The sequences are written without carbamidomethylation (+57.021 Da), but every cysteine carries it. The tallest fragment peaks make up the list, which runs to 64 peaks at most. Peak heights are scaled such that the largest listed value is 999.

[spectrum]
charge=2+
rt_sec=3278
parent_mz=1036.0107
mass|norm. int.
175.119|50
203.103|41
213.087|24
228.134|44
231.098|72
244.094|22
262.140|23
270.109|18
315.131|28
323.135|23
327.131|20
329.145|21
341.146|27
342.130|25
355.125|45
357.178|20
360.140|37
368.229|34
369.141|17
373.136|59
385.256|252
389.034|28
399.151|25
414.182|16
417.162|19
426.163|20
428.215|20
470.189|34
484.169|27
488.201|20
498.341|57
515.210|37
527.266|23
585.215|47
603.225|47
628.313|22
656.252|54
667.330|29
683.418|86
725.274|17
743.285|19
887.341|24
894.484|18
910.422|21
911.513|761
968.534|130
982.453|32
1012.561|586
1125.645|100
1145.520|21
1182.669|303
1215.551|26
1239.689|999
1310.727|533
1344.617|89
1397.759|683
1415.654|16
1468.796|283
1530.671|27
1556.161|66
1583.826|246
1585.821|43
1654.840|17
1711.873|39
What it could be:
#1 TEEGADASAGGITPMGQIPIR (confidence 99%)
Theoretical neutral mass: 2070.0052 Da
Share of listed intensity explained: 85%
Bond coverage: 16 of 20
Precursor neutral mass: 2070.007 Da
Residues the ladder does not order: T1-E2, P14-M15, G16-Q17, P19-I20
Peak assignments:
175.119 y1
203.103 a2
213.087 b2-18
231.098 b2
244.094 internal GAD
315.131 internal GADA
342.130 b3-18
360.140 b3
368.229 y3-17
373.136 internal EGAD
385.256 y3
399.151 b4-18
414.182 internal PMGQ
417.162 b4
470.189 b5-18
488.201 b5
498.341 y4
527.266 internal PMGQI
585.215 b6-18
603.225 b6
656.252 b7-18
683.418 y6
743.285 b8-18
894.484 y8-17
911.513 y8
1012.561 y9
1125.645 y10
1182.669 y11
1239.689 y12
1310.727 y13
1397.759 y14
1468.796 y15
1583.826 y16
1711.873 y18
Probable second peptide in the scan: VQEALDAGAAYAGADEYIDK (2+), giving b2 228.134, y2 262.140, b3 357.178, b4 428.215, y5 667.330, y8 910.422, y11 1215.551

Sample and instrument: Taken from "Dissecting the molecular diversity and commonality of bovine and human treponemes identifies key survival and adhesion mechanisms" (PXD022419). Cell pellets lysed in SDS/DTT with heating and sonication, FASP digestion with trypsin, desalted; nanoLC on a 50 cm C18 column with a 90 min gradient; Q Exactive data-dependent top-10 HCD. Conditions of this sample: organism: Treponema phagedenis; material: cell pellet. The protease here was trypsin. Instrument | Q Exactive.